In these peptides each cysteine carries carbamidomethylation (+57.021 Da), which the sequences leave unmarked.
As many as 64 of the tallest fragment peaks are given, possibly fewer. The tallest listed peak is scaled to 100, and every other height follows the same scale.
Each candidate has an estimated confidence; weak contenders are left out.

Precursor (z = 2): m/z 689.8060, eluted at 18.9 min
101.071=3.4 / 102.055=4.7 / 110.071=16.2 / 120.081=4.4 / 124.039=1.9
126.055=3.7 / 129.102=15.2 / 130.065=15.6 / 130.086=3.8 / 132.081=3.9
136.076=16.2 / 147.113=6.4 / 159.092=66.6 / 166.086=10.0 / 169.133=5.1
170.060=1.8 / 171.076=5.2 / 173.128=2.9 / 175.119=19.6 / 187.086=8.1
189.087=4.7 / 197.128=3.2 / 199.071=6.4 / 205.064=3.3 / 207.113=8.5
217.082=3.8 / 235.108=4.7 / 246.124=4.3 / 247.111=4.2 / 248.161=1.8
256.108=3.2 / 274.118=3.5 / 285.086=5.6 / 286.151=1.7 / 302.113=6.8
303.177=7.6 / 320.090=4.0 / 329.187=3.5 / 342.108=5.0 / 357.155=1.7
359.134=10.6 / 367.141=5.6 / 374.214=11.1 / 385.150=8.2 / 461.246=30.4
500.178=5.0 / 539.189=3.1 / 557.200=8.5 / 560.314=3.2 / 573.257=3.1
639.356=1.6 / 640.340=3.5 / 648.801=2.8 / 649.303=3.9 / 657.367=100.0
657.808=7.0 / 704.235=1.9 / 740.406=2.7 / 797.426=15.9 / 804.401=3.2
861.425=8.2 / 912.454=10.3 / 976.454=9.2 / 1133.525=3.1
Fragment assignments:
y1: 175.119
y2: 303.177
y3: 374.214
y4: 461.246
y5: 560.314
y6: 657.367
y6++: 329.187
y7: 804.401
y8: 861.425
y9: 976.454
b2: 217.082
y2-NH3: 286.151
y6-H2O: 639.356
y6-NH3: 640.340
y7-CH4SO: 740.406
y8-CH4SO: 797.426
y9-CH4SO: 912.454
y10-NH3++: 573.257
b2-H2O: 199.071
b3-H2O: 385.150
b4-H2O: 500.178
b5-H2O: 557.200
b6-H2O: 704.235
a1: 102.055
a2: 189.087
precursor-CH4SO++: 657.808
internal PV-CO: 169.133
internal PV: 197.128
internal GM(+15.99): 205.064
internal SW-CO: 246.124
internal SW-H2O: 256.108
internal SW: 274.118
internal WD: 302.113
internal DGM(+15.99): 320.090
internal WDG: 359.134
imm Q: 101.071
imm W: 159.092
Interpretation: ESWDGM(+15.99)PVSAQR
Confidence: high
Mods: oxidation on M6 | Share of listed intensity explained: 71% | Bonds covered: 10 of 11 | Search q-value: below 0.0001 | From protein: DUF3069 domain-containing protein (VSAL_II0586, B6ERK7) | Residues: 51-62 | Species: Aliivibrio salmonicida | Neutral mass: 1377.597 Da

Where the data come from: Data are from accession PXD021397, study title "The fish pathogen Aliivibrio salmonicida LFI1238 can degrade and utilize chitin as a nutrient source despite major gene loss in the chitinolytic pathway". Organism: Aliivibrio salmonicida LFI1238. The sample: strain: LFI1238; medium: minimal medium with 1% beta-chitin as sole carbon source; time: mid-exponential phase. Protein digestion was performed with trypsin. MS2 spectra: HCD, acquired on Q Exactive.